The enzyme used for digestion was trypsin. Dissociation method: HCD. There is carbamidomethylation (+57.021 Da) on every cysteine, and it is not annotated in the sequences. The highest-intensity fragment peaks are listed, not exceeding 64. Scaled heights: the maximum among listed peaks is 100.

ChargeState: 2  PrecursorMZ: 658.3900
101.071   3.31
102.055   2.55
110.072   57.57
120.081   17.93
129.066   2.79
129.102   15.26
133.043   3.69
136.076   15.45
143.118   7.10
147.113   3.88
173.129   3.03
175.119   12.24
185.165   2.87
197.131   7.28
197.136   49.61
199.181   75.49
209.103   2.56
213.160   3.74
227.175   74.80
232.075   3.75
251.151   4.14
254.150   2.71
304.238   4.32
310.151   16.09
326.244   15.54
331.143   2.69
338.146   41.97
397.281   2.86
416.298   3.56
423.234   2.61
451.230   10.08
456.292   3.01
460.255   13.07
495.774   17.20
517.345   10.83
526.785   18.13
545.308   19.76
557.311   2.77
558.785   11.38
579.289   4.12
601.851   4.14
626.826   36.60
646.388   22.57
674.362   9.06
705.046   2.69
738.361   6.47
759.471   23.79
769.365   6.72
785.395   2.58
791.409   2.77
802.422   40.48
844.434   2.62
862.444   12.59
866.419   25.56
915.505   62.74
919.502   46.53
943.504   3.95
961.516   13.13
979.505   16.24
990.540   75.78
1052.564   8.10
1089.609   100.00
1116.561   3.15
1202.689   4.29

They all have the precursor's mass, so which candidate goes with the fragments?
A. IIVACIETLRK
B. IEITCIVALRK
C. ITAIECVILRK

Select A (IIVACIETLRK).

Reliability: 99%
Annotated peaks:
* 102.055 = imm. E
* 129.102 = y1-H2O
* 133.043 = imm. C(cam)
* 147.113 = y1
* 185.165 = IV-CO internal
* 199.181 = a2
* 213.160 = IV internal
* 227.175 = b2
* 232.075 = AC internal
* 326.244 = b3
* 331.143 = VAC internal
* 397.281 = b4
* 416.298 = y3
* 460.255 = y7++
* 495.774 = y8++
* 517.345 = y4
* 545.308 = y9++
* 557.311 = b5
* 601.851 = y10++
* 646.388 = y5
* 759.471 = y6
* 919.502 = y7
* 990.540 = y8
* 1089.609 = y9
* 1202.689 = y10